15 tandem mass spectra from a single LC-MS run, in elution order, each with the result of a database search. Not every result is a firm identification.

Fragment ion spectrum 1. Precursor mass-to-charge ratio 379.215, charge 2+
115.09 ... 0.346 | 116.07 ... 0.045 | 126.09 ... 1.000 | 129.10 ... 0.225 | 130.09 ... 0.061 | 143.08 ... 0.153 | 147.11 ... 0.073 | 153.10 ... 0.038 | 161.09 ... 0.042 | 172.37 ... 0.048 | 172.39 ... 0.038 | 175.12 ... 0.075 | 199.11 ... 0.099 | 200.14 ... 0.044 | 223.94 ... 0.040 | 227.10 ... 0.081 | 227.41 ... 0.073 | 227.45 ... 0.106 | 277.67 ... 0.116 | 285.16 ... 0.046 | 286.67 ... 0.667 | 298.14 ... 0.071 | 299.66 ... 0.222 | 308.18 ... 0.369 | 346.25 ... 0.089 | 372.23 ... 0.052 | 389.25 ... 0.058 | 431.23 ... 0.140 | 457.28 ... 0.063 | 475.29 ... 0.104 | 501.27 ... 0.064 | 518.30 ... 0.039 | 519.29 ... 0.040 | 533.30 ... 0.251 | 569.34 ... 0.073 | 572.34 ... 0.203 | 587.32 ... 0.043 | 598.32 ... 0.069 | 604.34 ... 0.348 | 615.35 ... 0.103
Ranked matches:
1. AAPEAK[+43.0058]K: leaning, 80%
2. something else: doubtful, 20%
Annotation: 115.09: a2+; 129.10: y1-H2O+; 130.09: y1-NH3+; 143.08: b2+; 147.11: y1+; 298.14: int APE; 299.66: y5-NH3++; 308.18: y5++; 372.23: y3-NH3+; 389.25: y3+; 501.27: y4-NH3+; 518.30: y4+; 598.32: y5-NH3+; 615.35: y5+

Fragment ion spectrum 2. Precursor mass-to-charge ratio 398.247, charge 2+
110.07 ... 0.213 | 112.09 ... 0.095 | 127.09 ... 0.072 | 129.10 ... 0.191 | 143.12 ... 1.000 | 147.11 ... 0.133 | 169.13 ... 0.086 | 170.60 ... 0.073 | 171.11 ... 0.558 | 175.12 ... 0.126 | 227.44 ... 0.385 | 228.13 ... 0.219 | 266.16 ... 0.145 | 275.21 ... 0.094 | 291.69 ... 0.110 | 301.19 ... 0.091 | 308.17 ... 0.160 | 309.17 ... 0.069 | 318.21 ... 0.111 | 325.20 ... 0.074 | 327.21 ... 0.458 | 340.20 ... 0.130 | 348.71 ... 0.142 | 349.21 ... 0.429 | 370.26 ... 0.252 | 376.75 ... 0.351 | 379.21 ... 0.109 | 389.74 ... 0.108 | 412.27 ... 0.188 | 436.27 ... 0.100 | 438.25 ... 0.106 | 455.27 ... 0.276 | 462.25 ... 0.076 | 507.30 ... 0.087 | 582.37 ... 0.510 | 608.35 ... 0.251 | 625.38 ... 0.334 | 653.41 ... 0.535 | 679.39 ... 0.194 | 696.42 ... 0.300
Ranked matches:
1. VAGIHK[+43.0058]K: fairly confident, 90%
Formula: C35H62N12O9 | Source protein: Large ribosomal subunit protein eL13 (RPL13, P26373) | Protein's organism: Homo sapiens
Annotation: 110.07: Imm-H; 129.10: y1-H2O+; 143.12: a2+; 147.11: y1+; 171.11: b2+; 228.13: b3+; 301.19: y2-NH3+; 308.17: int GIH; 318.21: y2+; 340.20: y6-NH3++; 348.71: y6++; 379.21: int AGIH; 389.74: parent-NH3++; 438.25: y3-NH3+; 455.27: y3+; 608.35: y5-NH3+; 625.38: y5+; 679.39: y6-NH3+; 696.42: y6+

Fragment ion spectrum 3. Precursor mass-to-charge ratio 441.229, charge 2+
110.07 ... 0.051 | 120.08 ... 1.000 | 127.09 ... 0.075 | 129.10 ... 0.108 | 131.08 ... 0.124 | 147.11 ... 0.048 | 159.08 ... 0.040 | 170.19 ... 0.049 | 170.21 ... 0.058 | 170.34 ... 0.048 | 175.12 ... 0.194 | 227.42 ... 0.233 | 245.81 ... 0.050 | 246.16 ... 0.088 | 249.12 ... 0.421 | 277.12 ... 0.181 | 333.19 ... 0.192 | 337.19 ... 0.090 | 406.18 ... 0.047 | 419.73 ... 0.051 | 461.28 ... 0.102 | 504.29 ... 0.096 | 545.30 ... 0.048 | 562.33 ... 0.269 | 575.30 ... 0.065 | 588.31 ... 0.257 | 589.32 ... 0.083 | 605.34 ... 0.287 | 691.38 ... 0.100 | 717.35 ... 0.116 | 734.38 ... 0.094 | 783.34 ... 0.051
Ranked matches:
1. FETK[+43.0058]SAR: fairly confident, 90%
Formula: C37H60N12O13 | Source protein: Coatomer subunit alpha (COPA, P53621) | Protein's organism: Homo sapiens
Annotation: 120.08: Imm-F; 131.08: int SA-CO; 159.08: int SA; 175.12: y1+; 246.16: y2+; 249.12: a2+; 277.12: b2+; 333.19: y3+; 504.29: y4+; 588.31: y5-NH3+; 605.34: y5+; 717.35: y6-NH3+; 734.38: y6+

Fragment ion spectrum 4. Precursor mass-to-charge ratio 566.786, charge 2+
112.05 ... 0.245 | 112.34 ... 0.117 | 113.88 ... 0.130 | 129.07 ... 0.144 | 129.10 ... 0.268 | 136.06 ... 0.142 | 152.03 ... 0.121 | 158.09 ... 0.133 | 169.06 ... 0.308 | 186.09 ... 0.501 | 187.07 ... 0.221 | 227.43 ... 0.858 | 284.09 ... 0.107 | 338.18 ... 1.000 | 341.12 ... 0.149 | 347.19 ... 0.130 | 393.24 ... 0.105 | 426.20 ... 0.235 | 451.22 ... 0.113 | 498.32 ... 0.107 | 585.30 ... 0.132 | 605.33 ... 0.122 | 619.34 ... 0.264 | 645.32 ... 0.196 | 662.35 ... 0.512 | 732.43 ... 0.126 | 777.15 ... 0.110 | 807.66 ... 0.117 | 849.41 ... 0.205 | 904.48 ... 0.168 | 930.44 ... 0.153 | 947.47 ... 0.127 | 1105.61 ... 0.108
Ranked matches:
1. GQDGIGSK[+43.0058]AEK: tentative, 40%
2. something else: tentative, 60%
Annotation: 129.10: y1-H2O+; 158.09: a2+; 169.06: b2-NH3+; 186.09: b2+; 284.09: b3-NH3+; 341.12: b4-NH3+; 347.19: y3+; 605.33: y5+; 645.32: y6-NH3+; 662.35: y6+; 930.44: y9-NH3+; 947.47: y9+

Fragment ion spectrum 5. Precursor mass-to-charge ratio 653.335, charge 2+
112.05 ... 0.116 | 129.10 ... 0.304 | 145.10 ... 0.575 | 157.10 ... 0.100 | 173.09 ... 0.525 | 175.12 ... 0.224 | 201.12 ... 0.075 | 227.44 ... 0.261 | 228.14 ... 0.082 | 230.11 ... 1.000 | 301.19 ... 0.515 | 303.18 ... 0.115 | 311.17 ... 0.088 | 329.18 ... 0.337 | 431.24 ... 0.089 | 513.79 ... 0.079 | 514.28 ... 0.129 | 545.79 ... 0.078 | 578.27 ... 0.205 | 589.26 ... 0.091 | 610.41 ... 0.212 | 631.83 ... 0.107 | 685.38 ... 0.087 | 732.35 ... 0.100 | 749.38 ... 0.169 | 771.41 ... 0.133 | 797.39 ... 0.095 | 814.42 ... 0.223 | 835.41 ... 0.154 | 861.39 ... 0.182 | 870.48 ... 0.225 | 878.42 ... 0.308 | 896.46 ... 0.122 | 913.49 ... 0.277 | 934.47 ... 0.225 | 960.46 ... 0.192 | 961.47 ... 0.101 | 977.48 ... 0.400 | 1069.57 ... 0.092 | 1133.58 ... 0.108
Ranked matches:
1. TAGVVEK[+43.0058]M[+15.9949]QQR: fairly confident, 90%
Formula: C52H92N18O19S | Source protein: Surfeit locus protein 6 (SURF6, O75683) | Protein's organism: Homo sapiens
Annotation: 129.10: int GV-CO; 145.10: a2+; 157.10: int GV; 173.09: b2+; 175.12: y1+; 228.14: int AGV; 230.11: b3+; 301.19: a4+; 303.18: y2+; 311.17: b4-H2O+; 329.18: b4+; 431.24: y3+; 514.28: y4-CH4SO+; 578.27: y4+; 732.35: y5-NH3+; 749.38: y5+; 814.42: y6-CH4SO+; 861.39: y6-NH3+; 878.42: y6+; 913.49: y7-CH4SO+; 960.46: y7-NH3+; 977.48: y7+; 1069.57: y9-CH4SO+; 1133.58: y9+

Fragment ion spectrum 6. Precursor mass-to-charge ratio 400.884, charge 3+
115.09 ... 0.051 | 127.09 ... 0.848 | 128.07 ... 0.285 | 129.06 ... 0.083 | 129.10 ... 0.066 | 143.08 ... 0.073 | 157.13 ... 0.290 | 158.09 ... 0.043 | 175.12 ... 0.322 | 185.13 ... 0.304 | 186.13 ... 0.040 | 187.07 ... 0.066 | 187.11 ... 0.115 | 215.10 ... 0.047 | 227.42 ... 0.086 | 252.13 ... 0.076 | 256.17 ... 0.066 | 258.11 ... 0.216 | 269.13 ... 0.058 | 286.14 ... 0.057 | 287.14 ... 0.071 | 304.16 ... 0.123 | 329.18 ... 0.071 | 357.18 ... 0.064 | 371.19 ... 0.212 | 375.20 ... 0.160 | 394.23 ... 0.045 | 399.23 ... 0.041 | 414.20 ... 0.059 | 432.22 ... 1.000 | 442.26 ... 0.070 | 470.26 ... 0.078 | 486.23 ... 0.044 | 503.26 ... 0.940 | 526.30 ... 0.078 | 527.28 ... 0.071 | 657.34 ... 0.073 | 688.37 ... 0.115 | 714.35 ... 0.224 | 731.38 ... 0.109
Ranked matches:
1. LAADVGK[+43.0058]AGAER: fairly confident, 90%
Formula: C49H85N17O18 | Source protein: ADP/ATP translocase 2 (SLC25A5, P05141) | Protein's organism: Homo sapiens
Annotation: 115.09: int AA-CO; 129.06: int AG; 143.08: int AA; 157.13: a2+; 158.09: y1-NH3+; 175.12: y1+; 185.13: b2+; 187.07: int AD; 187.11: int DV-CO; 215.10: int DV; 252.13: y5++; 256.17: b3+; 258.11: int AAD; 286.14: int ADV; 287.14: y2-NH3+; 304.16: y2+; 357.18: int AADV; 371.19: b4+; 375.20: y3+; 432.22: y4+; 442.26: a5+; 470.26: b5+; 486.23: y5-NH3+; 503.26: y5+; 527.28: b6+; 657.34: y6-NH3+; 714.35: y7-NH3+; 731.38: y7+

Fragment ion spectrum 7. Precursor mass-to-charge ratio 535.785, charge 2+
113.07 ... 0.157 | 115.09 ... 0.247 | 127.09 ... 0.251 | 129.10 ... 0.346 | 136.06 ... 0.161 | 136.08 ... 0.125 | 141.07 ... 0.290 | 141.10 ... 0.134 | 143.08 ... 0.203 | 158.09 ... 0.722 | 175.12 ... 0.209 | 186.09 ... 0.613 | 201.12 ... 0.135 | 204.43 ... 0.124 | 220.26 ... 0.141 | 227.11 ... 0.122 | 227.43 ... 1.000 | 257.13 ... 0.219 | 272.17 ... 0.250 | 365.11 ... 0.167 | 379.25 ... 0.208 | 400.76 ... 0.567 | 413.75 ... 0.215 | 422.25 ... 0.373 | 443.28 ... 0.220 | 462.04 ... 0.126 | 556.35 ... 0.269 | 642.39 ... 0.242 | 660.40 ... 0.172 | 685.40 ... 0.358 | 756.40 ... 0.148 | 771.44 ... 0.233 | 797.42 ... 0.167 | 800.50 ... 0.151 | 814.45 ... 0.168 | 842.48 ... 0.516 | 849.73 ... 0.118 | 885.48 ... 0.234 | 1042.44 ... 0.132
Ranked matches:
1. NAAEELK[+43.0058]PR: fairly confident, 90%
Formula: C44H75N15O16 | Source protein: mRNA export factor RAE1 (RAE1, P78406) | Protein's organism: Homo sapiens
Annotation: 158.09: a2+; 175.12: y1+; 186.09: b2+; 257.13: b3+; 272.17: y2+; 443.28: y3+; 556.35: y4+; 685.40: y5+; 797.42: y6-NH3+; 814.45: y6+; 885.48: y7+

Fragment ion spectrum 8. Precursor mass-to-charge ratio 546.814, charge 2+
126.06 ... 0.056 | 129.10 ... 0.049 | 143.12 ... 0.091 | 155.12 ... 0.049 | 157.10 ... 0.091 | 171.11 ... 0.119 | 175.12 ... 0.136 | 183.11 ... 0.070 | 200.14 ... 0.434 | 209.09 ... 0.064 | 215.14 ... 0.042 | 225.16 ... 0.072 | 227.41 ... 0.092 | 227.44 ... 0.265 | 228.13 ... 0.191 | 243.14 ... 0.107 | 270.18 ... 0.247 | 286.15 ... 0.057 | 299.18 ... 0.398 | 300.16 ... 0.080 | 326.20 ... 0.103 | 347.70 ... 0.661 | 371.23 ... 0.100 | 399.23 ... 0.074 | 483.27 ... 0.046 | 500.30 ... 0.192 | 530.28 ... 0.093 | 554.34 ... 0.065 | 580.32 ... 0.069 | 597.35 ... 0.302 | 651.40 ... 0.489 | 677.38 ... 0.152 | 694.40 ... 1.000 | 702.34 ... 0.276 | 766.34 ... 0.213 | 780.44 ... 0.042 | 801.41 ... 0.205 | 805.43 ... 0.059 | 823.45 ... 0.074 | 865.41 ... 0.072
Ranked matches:
1. VGLEPPPGK[+43.0058]R: fairly confident, 90%
Formula: C48H81N15O14 | Source protein: Cancer-related nucleoside-triphosphatase (NTPCR, Q9BSD7) | Protein's organism: Homo sapiens
Annotation: 129.10: a2+; 143.12: int GL-CO; 157.10: b2+; 171.11: int GL; 175.12: y1+; 215.14: int LE-CO; 243.14: int LE; 270.18: b3+; 299.18: y5++; 300.16: int GLE; 347.70: y6++; 371.23: a4+; 399.23: b4+; 483.27: y4-NH3+; 500.30: y4+; 580.32: y5-NH3+; 597.35: y5+; 677.38: y6-NH3+; 694.40: y6+; 805.43: y7-H2O+; 823.45: y7+

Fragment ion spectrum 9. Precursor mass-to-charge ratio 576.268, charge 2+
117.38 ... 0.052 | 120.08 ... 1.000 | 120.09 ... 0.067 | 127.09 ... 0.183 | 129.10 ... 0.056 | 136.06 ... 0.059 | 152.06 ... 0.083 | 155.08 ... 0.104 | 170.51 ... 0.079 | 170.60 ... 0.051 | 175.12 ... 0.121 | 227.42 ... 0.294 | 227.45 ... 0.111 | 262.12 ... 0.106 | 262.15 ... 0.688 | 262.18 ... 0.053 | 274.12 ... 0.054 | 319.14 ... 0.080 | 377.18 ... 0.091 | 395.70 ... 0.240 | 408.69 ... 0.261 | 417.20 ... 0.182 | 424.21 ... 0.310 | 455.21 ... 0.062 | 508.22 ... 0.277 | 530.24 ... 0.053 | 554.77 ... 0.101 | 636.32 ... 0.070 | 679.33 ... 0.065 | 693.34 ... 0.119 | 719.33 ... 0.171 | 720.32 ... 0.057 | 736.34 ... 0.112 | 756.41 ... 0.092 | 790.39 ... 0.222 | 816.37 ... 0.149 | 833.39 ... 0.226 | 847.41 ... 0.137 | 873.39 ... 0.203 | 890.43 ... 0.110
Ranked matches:
1. GGFGPGK[+43.0058]MDSR: leaning, 80%
2. something else: doubtful, 20%
Annotation: 120.08: Imm-F; 127.09: int GP-CO; 155.08: int GP; 175.12: y1+; 262.12: b3+; 262.15: y2+; 319.14: b4+; 377.18: y3+; 408.69: y7-NH3++; 417.20: y7++; 455.21: b6-H2O+; 508.22: y4+; 679.33: y5+; 719.33: y6-NH3+; 736.34: y6+; 816.37: y7-NH3+; 833.39: y7+; 873.39: y8-NH3+; 890.43: y8+

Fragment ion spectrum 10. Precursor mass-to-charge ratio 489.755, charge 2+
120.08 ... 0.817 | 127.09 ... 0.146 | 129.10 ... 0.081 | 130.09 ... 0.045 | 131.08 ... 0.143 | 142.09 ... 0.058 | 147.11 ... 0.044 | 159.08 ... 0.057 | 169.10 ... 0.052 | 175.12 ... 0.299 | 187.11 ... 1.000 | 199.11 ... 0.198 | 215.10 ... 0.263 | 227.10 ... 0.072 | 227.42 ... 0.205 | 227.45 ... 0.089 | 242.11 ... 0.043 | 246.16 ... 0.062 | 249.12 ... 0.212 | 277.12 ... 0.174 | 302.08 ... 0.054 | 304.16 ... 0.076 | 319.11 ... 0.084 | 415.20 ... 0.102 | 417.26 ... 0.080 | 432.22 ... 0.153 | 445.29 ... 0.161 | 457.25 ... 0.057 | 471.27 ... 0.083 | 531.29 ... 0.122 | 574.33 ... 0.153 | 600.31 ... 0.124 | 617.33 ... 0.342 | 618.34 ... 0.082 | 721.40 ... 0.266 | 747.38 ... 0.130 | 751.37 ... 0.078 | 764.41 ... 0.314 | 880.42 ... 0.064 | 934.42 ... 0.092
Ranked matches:
1. DVFEAK[+43.0058]AR: fairly confident, 90%
Formula: C42H67N13O14 | Source protein: Inosine-5'-monophosphate dehydrogenase 2 (IMPDH2, P12268) | Protein's organism: Homo sapiens
Annotation: 120.08: Imm-F; 175.12: y1+; 187.11: a2+; 215.10: b2+; 246.16: y2+; 249.12: int FE-CO; 277.12: int FE; 417.26: y3+; 471.27: y4-NH3+; 600.31: y5-NH3+; 617.33: y5+; 747.38: y6-NH3+; 764.41: y6+

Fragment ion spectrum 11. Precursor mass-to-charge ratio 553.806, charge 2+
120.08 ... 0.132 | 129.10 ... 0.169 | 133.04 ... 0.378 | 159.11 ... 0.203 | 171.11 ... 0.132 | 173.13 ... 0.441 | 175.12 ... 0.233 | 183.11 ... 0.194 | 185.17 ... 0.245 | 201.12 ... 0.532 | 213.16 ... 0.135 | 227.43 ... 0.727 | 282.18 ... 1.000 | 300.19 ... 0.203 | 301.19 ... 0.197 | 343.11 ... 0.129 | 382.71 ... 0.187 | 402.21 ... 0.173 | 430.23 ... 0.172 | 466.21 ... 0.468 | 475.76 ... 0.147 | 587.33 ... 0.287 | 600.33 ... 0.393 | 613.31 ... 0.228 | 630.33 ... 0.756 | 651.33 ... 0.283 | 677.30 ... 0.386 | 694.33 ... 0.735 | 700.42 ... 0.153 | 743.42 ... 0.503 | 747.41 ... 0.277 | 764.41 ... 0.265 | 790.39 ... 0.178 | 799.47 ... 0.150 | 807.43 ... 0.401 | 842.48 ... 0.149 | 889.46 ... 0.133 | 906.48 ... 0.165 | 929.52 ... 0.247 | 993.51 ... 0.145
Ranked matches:
1. ISVLGK[+43.0058]GSM[+15.9949]R: fairly confident, 90%
Formula: C45H83N15O15S | Source protein: KH domain-containing, RNA-binding, signal transduction-associated protein 1 (KHDRBS1, Q07666) | Protein's organism: Homo sapiens
Annotation: 171.11: int LG; 173.13: a2+; 175.12: y1+; 183.11: b2-H2O+; 185.17: int VL-CO; 201.12: b2+; 213.16: int VL; 282.18: b3-H2O+; 300.19: b3+; 466.21: y4+; 677.30: y6-NH3+; 694.33: y6+; 743.42: y7-CH4SO+; 790.39: y7-NH3+; 807.43: y7+; 842.48: y8-CH4SO+; 889.46: y8-NH3+; 906.48: y8+; 929.52: y9-CH4SO+; 993.51: y9+

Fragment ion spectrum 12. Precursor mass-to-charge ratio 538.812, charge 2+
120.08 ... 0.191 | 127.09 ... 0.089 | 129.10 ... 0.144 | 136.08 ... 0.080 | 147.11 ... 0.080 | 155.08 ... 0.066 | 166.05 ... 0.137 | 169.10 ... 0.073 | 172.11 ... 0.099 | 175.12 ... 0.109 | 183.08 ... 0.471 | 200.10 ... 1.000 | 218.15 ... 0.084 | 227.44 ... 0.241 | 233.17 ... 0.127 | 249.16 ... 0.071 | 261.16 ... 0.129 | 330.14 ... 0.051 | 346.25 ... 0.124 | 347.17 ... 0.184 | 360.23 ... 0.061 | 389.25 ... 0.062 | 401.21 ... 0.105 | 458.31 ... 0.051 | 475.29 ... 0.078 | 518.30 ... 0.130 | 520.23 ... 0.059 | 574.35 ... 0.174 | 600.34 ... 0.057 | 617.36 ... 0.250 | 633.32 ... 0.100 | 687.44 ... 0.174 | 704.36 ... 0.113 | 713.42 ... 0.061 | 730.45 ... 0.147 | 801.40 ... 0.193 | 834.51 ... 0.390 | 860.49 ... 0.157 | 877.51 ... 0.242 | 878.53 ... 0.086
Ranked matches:
1. AQFLVEK[+43.0058]AK: fairly confident, 85%
2. something else: doubtful, 15%
Formula: C49H81N13O14 | Source protein: Prohibitin-2 (PHB2, Q99623) | Protein's organism: Homo sapiens
Annotation: 120.08: Imm-F; 129.10: y1-H2O+; 147.11: y1+; 172.11: a2+; 183.08: b2-NH3+; 200.10: b2+; 218.15: y2+; 233.17: int FL-CO; 261.16: int FL; 330.14: b3-NH3+; 347.17: b3+; 360.23: int FLV; 389.25: y3+; 518.30: y4+; 600.34: y5-NH3+; 617.36: y5+; 713.42: y6-NH3+; 730.45: y6+; 860.49: y7-NH3+; 877.51: y7+

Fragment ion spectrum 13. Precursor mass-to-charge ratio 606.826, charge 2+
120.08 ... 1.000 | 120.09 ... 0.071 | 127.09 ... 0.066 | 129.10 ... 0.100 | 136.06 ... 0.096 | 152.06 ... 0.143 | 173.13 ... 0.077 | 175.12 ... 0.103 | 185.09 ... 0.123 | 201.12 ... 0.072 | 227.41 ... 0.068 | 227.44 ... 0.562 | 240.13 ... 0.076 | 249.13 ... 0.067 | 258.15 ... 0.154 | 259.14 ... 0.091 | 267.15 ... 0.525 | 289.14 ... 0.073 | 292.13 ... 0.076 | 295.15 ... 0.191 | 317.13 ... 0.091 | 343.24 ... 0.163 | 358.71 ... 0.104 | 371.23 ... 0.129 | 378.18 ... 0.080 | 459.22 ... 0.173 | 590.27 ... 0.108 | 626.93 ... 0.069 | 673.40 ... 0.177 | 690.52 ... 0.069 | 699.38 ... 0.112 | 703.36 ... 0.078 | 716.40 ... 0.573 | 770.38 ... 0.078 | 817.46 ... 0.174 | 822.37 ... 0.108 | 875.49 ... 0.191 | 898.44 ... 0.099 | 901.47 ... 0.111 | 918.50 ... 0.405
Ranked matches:
1. FFTTPSK[+43.0058]SVR: tentative, 40%
2. something else: tentative, 60%
Annotation: 120.08: Imm-F; 175.12: y1+; 185.09: int PS; 249.13: int FT; 259.14: int SK[+43.0058]; 267.15: a2+; 295.15: b2+; 358.71: y6++; 378.18: b3-H2O+; 699.38: y6-NH3+; 716.40: y6+; 817.46: y7+; 901.47: y8-NH3+; 918.50: y8+

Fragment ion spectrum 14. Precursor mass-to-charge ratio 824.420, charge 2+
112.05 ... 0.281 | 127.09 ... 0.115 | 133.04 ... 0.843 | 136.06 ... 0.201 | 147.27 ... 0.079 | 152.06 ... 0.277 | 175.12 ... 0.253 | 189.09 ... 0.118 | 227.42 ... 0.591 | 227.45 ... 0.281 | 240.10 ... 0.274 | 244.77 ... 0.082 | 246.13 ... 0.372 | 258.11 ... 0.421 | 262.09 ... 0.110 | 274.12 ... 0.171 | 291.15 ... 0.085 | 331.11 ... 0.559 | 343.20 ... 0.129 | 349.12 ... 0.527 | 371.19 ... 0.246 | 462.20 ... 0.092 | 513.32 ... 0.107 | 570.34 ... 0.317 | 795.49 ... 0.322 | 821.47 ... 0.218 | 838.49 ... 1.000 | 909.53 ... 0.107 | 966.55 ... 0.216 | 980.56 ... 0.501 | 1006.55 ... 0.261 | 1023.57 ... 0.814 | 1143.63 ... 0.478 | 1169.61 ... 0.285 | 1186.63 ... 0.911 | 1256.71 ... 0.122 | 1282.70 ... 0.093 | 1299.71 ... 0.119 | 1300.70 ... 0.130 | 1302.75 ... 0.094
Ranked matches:
1. STC[+57.0215]IYGGAPK[+43.0058]GPQIR: fairly confident, 90%
Formula: C70H114N22O22S
Annotation: 133.04: Imm-C(cam); 175.12: y1+; 189.09: b2+; 246.13: int C[+57.0215]I-CO; 262.09: int TC[+57.0215]; 274.12: int C[+57.0215]I; 331.11: b3-H2O+; 349.12: b3+; 462.20: b4+; 513.32: y4+; 570.34: y5+; 821.47: y7-NH3+; 838.49: y7+; 909.53: y8+; 966.55: y9+; 1006.55: y10-NH3+; 1023.57: y10+; 1169.61: y11-NH3+; 1186.63: y11+; 1282.70: y12-NH3+; 1299.71: y12+; 1300.70: y12+ 13C

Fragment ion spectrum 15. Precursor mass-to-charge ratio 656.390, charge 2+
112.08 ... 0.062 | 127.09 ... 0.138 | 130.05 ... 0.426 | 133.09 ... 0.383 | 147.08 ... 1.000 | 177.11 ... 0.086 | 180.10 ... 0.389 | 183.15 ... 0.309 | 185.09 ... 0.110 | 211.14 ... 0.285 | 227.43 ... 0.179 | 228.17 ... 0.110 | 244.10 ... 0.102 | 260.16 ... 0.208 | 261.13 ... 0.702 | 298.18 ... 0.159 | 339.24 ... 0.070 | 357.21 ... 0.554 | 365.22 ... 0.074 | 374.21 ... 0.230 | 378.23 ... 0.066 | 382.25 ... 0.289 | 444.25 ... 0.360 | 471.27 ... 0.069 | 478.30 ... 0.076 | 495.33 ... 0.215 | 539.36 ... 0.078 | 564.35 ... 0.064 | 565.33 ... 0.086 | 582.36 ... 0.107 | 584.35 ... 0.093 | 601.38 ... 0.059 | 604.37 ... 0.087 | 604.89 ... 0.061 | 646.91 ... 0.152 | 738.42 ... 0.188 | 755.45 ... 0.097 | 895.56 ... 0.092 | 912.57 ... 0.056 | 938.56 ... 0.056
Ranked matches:
1. IM[+15.9949]IPLK[+43.0058]ISPLQ: fairly confident, 90%
Formula: C60H106N14O16S | Source protein: Protein NipSnap homolog 1 (NIPSNAP1, Q9BPW8) | Protein's organism: Homo sapiens
Annotation: 130.05: y1-NH3+; 147.08: y1+; 183.15: int IP-CO; 185.09: int SP; 211.14: int IP; 260.16: y2+; 261.13: b2+; 298.18: int ISP; 357.21: y3+; 374.21: b3+; 378.23: b6++; 382.25: int PLK[+43.0058]; 444.25: y4+; 471.27: b4+; 495.33: int IPLK[+43.0058]; 582.36: int PLK[+43.0058]IS; 584.35: b5+; 738.42: b6-NH3+; 755.45: b6+; 938.56: y8+

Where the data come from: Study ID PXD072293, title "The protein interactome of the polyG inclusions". Species of origin: Homo sapiens. Sample conditions: strain: HEK293T; material: cells; genotype: nuclear polyG-EGFP overexpression; treatment: transfection with polyG-EGFP plasmid; time: 48 hours post transfection; extract: purified sarcosyl-insoluble inclusion fraction. Digested with trypsin. The fragmentation method was HCD, and the measurements were made on timsTOF Pro.